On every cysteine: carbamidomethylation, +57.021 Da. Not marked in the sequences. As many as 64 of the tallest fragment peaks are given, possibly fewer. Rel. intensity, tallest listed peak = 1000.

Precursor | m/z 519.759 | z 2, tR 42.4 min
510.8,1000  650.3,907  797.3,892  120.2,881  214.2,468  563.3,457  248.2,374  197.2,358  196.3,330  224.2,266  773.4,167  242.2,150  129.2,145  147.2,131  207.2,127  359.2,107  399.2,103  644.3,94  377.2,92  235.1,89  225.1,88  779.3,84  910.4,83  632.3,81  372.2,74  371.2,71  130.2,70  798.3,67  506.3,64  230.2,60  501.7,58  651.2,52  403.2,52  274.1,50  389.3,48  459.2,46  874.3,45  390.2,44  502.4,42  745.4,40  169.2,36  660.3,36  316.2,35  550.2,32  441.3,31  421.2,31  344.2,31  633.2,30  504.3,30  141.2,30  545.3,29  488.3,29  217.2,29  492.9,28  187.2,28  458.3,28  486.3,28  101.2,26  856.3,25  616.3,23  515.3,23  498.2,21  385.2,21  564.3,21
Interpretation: QLFSGEETK
Confidence: firm, 99%
Order not shown by the fragments: none
Annotated peaks: 101.2 is a1, 120.2 is imm(F), 129.2 is y1-H2O, 147.2 is y1, 214.2 is a2, 224.2 is b2-H2O, 230.2 is y2-H2O, 242.2 is b2, 248.2 is y2, 359.2 is y3-H2O, 371.2 is b3-H2O, 372.2 is b3-NH3, 377.2 is y3, 389.3 is b3, 399.2 is y7++, 458.3 is b4-H2O, 459.2 is b4-NH3, 488.3 is y4-H2O, 506.3 is y4, 510.8 is precursor-H2O++, 515.3 is b5-H2O, 545.3 is y5-H2O, 563.3 is y5, 564.3 is y5 isotope, 632.3 is y6-H2O, 633.2 is y6-H2O isotope, 644.3 is b6-H2O, 650.3 is y6, 651.2 is y6 isotope, 773.4 is b7-H2O, 779.3 is y7-H2O, 797.3 is y7, 798.3 is y7 isotope, 874.3 is b8-H2O, 910.4 is y8

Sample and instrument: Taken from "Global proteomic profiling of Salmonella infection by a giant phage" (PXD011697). Organism(s): Salmonella phage SPN3US. Sample conditions: material: cells; medium: M9CA medium with glucose. Digestion was done with trypsin. Measurements were performed with Orbitrap Fusion Lumos as the instrument. MS2 resolution: low (0.5 m/z tolerance).